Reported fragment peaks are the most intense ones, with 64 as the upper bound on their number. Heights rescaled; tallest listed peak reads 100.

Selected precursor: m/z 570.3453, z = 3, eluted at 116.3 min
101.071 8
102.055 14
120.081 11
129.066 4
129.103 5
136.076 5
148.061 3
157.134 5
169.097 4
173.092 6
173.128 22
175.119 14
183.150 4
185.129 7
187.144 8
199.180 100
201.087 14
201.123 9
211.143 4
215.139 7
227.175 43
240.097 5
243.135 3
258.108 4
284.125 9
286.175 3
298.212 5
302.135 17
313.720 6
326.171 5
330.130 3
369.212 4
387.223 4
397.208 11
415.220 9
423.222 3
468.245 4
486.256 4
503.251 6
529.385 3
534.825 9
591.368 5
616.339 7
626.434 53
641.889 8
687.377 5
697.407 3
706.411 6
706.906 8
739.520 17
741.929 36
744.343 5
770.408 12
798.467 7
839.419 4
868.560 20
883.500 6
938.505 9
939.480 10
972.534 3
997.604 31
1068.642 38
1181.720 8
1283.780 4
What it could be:
1) LLAETLAEELPLLKR (prob. 99%)
Modified residues: none | Formula: C78H137N19O23 | Explained intensity: 74% | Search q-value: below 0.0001 | Measured neutral mass: 1708.014 Da | Residues the ladder does not order: L12-K14
Ions assigned:
101.071 8 ?
102.055 14 immonium E
120.081 11 ?
129.066 4 ?
129.103 5 ?
136.076 5 ?
148.061 3 ?
157.134 5 internal LA-CO
169.097 4 ?
173.092 6 internal AE-CO
173.128 22 ?
175.119 14 y1
183.150 4 internal LP-CO
185.129 7 internal LA
187.144 8 internal TL-CO
199.180 100 a2
201.087 14 internal AE
201.123 9 ?
211.143 4 internal LP
215.139 7 internal TL
227.175 43 b2
240.097 5 ?
243.135 3 internal EL
258.108 4 ?
284.125 9 internal AET-H2O
286.175 3 internal TLA
298.212 5 b3
302.135 17 internal AET
313.720 6 y5++
326.171 5 ?
330.130 3 internal AEE
369.212 4 ?
387.223 4 ?
397.208 11 ?
415.220 9 internal LAET
423.222 3 ?
468.245 4 ?
486.256 4 ?
503.251 6 ?
529.385 3 y4
534.825 9 y9++
591.368 5 y10++
616.339 7 ?
626.434 53 y5
641.889 8 y11++
687.377 5 ?
697.407 3 y12-H2O++
706.411 6 y12++
706.906 8 y12++ isotope
739.520 17 y6
741.929 36 y13++
744.343 5 ?
770.408 12 ?
798.467 7 y14++
839.419 4 ?
868.560 20 y7
883.500 6 ?
938.505 9 ?
939.480 10 ?
972.534 3 ?
997.604 31 y8
1068.642 38 y9
1181.720 8 y10
1283.780 4 ?

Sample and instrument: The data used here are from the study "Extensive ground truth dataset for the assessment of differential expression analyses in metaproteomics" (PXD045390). Digestion enzyme: trypsin. The instrument was Orbitrap Exploris 480, and the fragmentation method was HCD.